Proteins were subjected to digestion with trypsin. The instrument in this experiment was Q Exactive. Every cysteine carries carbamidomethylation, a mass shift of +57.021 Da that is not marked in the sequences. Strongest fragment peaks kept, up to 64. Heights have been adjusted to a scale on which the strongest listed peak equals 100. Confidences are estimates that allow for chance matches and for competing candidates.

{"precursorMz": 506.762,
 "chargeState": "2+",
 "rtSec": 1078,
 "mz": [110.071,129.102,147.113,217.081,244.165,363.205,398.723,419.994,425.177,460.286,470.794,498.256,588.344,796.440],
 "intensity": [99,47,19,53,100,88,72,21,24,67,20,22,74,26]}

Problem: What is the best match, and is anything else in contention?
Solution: SEAHQVVSR (confident, 99%)

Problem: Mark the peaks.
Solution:
mz,ion
110.071,H immonium
363.205,y6++
588.344,y5+
398.723,y7++
460.286,y4+
217.081,b2+
796.440,y7+
425.177,b4+

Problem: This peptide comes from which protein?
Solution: NLI interacting factor family phosphatase (TGVEG_202550, V4YXZ7), residues 1584 to 1592 (not unique: other genes encoding it, 1).